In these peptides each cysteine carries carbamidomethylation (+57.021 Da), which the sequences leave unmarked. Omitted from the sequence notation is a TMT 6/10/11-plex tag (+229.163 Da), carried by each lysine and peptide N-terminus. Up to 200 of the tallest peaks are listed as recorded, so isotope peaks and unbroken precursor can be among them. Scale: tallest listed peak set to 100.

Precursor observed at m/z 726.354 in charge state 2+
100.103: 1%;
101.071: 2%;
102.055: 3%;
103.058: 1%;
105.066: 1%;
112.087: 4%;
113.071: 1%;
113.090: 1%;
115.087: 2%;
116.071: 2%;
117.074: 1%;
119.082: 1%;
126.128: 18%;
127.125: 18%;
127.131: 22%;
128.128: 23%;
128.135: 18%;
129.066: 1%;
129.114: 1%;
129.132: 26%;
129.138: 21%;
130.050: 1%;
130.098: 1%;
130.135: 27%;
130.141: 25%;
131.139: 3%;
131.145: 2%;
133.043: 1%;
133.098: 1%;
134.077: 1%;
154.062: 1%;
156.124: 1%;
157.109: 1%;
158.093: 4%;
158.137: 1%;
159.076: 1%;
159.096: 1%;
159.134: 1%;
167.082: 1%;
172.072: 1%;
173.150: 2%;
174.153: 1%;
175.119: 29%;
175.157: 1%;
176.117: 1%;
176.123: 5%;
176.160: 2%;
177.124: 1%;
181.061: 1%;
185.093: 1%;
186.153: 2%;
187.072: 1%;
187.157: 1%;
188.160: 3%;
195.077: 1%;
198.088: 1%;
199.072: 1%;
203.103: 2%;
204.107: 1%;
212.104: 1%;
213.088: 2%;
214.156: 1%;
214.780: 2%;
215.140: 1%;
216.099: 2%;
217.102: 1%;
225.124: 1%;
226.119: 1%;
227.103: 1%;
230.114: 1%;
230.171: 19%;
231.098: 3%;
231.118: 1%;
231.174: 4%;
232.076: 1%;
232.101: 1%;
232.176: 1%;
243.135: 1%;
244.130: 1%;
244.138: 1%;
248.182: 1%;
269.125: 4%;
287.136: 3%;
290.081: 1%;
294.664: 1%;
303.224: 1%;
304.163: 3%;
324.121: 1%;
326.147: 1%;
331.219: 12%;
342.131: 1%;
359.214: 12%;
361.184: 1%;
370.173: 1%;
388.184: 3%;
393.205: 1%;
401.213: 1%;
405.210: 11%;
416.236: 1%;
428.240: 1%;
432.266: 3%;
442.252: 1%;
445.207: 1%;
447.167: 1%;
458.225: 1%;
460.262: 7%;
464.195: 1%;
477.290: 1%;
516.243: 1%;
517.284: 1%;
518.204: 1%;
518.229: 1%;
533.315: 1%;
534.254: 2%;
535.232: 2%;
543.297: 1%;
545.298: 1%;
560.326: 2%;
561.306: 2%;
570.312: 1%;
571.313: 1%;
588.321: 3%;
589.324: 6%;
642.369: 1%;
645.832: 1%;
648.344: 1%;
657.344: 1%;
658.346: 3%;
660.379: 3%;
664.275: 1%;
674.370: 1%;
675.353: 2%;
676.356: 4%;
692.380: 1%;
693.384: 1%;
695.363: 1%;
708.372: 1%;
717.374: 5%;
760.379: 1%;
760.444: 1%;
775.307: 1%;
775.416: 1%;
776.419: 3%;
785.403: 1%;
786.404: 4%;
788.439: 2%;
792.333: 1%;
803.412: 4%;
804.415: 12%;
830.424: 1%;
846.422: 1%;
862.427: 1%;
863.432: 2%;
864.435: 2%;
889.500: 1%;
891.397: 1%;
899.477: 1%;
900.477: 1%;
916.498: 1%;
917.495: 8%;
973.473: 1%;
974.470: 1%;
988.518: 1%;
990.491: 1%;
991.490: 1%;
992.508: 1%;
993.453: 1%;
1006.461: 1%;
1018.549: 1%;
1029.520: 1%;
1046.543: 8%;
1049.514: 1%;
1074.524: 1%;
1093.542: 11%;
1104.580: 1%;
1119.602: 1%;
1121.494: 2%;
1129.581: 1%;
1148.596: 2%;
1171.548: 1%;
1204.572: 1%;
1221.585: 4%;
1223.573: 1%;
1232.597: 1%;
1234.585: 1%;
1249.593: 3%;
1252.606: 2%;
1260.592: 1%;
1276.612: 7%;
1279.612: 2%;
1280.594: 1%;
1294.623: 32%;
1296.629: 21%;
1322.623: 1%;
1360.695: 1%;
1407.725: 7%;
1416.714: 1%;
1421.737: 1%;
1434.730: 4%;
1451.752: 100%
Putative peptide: TETVQEACER (confident)
Theoretical neutral mass: 1450.6925 Da; Intensity explained: 46%; Cleavages seen: 9 of 9; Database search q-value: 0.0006; Source protein: DNA fragmentation factor subunit alpha (DFFA, O00273)
Marked peaks: imm. Q = 101.071 | imm. E = 102.055 | imm. E 13C = 103.058 | imm. R-NH3 = 112.087 | imm. R-NH3 13C = 113.090 | tag reporter = 126.128 | tag reporter = 127.125 | tag reporter = 127.131 | tag reporter = 128.128 | tag reporter = 128.135 | imm. R = 129.114 | tag reporter = 129.132 | tag reporter = 129.138 | tag reporter = 130.135 | tag reporter = 130.141 | tag reporter = 131.139 | tag reporter = 131.145 | imm. C(cam) = 133.043 | y1-H2O = 157.109 | y1-NH3 = 158.093 | y1-NH3 13C = 159.096 | y1 = 175.119 | y1 13C = 176.123 | y1 13C2 = 177.124 | intact tag = 230.171 | intact tag 13C = 231.174 | intact tag 13C2 = 232.176 | y2-NH3 = 287.136 | a1 = 303.224 | y2 = 304.163 | b1 = 331.219 | a2 = 432.266 | b2-H2O = 442.252 | y3-NH3 = 447.167 | b2 = 460.262 | y3 = 464.195 | y4-NH3 = 518.204 | a3 = 533.315 | y4 = 535.232 | b3-H2O = 543.297 | b3 = 561.306 | b4-H2O = 642.369 | b4 = 660.379 | y5 = 664.275 | a5 = 760.444 | y6-NH3 = 775.307 | b5 = 788.439 | y6 = 792.333 | y7 = 891.397 | b6-H2O = 899.477 | b7 = 988.518 | y9 = 1121.494

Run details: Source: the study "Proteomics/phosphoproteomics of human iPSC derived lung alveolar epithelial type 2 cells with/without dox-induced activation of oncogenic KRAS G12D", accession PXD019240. This sample is of Homo sapiens origin. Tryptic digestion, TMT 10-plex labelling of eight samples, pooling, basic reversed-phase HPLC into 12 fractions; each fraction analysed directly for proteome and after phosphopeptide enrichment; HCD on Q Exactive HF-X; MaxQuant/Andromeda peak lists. Sample conditions: strain: iPSC line with NKX2-1 GFP and SFTPC tdTomato reporters; material: iPSC-derived alveolar epithelial type 2 cells; genotype: doxycycline-inducible KRAS G12D in AAVS1; extract: whole proteome; tmt mix: doxycycline vs vehicle. The proteins were cleaved with trypsin. For these measurements the instrument was Q Exactive HF-X. Fragment m/z values are singly charged equivalents where a charge could be assigned, and as recorded otherwise.